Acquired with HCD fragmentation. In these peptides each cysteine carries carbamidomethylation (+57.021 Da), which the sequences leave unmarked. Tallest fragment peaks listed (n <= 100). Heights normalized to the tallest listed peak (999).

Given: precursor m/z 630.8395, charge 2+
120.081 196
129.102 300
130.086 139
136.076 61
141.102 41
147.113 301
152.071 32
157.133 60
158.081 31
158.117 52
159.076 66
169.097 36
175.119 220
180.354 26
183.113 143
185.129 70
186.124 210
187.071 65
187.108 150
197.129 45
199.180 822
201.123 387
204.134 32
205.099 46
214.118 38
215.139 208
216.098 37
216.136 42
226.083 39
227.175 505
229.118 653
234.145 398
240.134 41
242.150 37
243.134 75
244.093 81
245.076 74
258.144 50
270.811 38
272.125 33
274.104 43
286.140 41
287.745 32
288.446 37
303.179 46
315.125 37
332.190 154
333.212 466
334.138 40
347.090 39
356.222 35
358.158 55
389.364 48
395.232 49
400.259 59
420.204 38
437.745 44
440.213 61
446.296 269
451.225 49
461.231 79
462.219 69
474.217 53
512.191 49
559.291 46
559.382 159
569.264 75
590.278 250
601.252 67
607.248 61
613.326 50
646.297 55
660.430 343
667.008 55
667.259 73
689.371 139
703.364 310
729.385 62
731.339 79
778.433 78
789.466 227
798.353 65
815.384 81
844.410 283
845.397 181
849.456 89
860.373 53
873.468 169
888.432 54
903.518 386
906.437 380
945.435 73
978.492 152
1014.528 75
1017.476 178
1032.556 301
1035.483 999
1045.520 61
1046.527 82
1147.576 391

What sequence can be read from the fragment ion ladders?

The precursor is at m/z 630.8395, its charge is 2+, and its neutral mass is 1259.664 Da.

Here is the y series, read from the C-terminus and starting from water plus a proton (19.018):
y1 147.113: +128.095 = K
y2 234.145: +87.032 = S
y3 333.212: +99.067 = V
y4 446.296: +113.084 = L/I
y5 559.382: +113.086 = L/I
y6 660.430: +101.048 = T
y7 789.466: +129.036 = E
y8 903.518: +114.052 = N
y9 1032.556: +129.038 = E
y10 1147.576: +115.020 = D
Difference between MH+ and the last y ion: 113.10 = L/I

In the b series, reading runs from the N-terminus and begins at a proton (1.007):
b2 229.118: +228.111 = a gap that may be D + L/I, or E + V, or M + P (this step gives no order)
b3 358.158: +129.040 = E
b5 601.252: +243.094 = a gap that may be D + Q, or E + N, or G + W (this step gives no order)
b7 815.384: +214.132 = a gap that may be L/I + T (this step gives no order)

Matched peptide: LDENETLIVSK. Calculated mass: 1259.661 Da. The masses do not tell L from I, so that choice is not read from the ladders.

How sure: high
Fragment annotation: y1 (147.11) | y2 (234.15) | y3 (333.21) | y4 (446.30) | y5 (559.38) | y6 (660.43) | y7 (789.47) | y7^2+ (395.23) | y8 (903.52) | y9 (1032.56) | y10 (1147.58) | b2 (229.12) | b3 (358.16) | b5 (601.25) | b7 (815.38) | y1-H2O (129.10) | y1-NH3 (130.09) | y2-H2O (216.14) | y9-H2O (1014.53) | b7-NH3 (798.35) | a2 (201.12)